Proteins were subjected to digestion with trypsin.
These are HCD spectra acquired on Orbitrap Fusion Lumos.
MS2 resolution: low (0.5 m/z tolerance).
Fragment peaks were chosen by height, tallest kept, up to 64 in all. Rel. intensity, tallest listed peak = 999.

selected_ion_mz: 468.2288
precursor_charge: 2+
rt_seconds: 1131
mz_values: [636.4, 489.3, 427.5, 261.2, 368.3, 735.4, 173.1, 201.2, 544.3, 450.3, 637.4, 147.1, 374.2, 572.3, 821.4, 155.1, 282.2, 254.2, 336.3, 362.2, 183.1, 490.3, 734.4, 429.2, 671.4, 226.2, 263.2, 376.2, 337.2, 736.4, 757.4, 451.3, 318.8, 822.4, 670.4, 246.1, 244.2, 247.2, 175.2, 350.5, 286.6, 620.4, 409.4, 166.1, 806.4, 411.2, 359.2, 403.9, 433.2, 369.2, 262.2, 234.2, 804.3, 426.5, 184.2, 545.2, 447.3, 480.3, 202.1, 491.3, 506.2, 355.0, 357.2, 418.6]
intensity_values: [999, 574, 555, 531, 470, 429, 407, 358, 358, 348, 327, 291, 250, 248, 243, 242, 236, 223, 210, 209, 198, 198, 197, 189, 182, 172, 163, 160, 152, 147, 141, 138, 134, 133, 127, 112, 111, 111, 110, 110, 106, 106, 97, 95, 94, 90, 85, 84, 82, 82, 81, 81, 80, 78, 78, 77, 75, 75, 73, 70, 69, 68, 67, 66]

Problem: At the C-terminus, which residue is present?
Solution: Lysine [K].

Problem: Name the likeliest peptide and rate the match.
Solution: EAVM(+15.99)DINK [confident]

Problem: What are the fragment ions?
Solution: 147.1 (y1), 173.1 (a2), 183.1 (b2-H2O), 201.2 (b2), 244.2 (y2-NH3), 261.2 (y2), 282.2 (b3-H2O), 318.8 (y5++), 368.3 (y6++), 374.2 (y3), 403.9 (y7++), 429.2 (b4-H2O), 447.3 (b4), 489.3 (y4), 490.3 (y4 isotope), 544.3 (b5-H2O), 545.2 (b5-H2O isotope), 636.4 (y5), 637.4 (y5 isotope), 735.4 (y6), 736.4 (y6 isotope), 806.4 (y7)

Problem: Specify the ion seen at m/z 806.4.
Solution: What appears at m/z 806.4 is y7, namely the last 7 residues (AVMDINK), charge 1+.

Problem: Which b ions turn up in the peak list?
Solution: b2 and b4.